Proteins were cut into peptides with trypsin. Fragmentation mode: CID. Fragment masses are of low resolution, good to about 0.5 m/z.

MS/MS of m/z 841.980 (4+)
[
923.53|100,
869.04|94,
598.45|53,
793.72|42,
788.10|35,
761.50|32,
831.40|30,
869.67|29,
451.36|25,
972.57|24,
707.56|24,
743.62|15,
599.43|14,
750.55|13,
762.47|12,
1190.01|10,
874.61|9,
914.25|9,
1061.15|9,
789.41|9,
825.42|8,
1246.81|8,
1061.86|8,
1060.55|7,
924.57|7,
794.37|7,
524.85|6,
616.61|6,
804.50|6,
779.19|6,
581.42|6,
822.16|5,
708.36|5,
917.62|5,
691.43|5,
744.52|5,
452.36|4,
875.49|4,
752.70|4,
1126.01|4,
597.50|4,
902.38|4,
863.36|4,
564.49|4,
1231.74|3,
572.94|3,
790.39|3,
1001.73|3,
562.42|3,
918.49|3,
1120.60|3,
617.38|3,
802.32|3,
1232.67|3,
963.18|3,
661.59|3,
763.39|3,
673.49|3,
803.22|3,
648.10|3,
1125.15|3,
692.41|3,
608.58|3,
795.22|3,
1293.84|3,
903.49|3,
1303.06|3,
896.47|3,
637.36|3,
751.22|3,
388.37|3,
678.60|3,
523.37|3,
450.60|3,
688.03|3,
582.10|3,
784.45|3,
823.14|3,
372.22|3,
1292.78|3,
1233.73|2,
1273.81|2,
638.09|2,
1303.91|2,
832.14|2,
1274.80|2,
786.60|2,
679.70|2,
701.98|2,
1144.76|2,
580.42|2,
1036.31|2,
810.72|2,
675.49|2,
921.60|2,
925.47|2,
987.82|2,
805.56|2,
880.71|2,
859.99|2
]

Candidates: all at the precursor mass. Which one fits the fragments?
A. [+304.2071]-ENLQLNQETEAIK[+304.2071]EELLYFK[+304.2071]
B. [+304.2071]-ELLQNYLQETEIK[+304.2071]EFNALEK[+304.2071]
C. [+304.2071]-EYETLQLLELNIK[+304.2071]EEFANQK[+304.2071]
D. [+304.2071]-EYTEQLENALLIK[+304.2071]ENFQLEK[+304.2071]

Selected: A, [+304.2071]-ENLQLNQETEAIK[+304.2071]EELLYFK[+304.2071].

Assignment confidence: very high
Assigned peaks:
y2	598.45
b11^2+	788.10
y3	761.50
y1	451.36
b10-18^2+	743.62
y2 isotope	599.43
y3 isotope	762.47
b15^2+	1190.01
y4	874.61
b4	789.41
y2-17	581.42
y1 isotope	452.36
y4 isotope	875.49
b4 isotope	790.39
b14^2+	1125.15
b7	1144.76
y2-18	580.42